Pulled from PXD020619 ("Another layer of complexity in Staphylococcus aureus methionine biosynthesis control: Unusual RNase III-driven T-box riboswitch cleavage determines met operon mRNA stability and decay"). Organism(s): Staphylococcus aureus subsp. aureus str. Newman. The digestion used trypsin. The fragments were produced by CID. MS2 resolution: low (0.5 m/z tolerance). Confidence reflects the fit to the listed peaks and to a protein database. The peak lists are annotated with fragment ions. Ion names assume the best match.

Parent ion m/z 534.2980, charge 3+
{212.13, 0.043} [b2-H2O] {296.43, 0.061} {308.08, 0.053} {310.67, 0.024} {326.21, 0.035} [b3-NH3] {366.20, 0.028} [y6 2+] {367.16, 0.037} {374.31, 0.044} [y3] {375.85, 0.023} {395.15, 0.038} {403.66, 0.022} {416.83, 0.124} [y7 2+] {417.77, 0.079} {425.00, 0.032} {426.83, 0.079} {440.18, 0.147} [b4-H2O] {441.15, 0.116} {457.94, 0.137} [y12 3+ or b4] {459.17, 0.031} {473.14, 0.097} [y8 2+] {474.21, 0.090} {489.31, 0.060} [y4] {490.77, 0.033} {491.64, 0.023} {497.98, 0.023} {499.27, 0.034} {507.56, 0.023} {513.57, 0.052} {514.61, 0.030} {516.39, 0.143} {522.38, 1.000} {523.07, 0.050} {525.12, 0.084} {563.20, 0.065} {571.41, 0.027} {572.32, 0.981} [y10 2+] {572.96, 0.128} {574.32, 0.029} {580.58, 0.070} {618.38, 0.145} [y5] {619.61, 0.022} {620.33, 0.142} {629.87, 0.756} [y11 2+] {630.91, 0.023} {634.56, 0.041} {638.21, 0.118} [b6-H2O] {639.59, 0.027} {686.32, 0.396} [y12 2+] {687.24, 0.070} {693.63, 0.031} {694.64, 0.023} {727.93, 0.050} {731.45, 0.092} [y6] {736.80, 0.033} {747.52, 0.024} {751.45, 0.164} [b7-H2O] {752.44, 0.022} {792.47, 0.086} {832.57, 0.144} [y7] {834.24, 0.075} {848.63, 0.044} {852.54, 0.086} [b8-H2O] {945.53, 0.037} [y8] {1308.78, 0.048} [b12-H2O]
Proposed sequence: QTIDPTLTLEDVKK 99%
Formula: C70H121N17O25
Calculated mass: 1599.8720 Da
Intensity explained: 53%
Bond coverage: 9 of 13
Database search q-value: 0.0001
From protein: RNA polymerase sigma factor SigA (sigA, P0A0I8)
Neutral mass: 1599.872 Da
Residues the ladder does not order: Q1-T2, P5-T6, V12-K14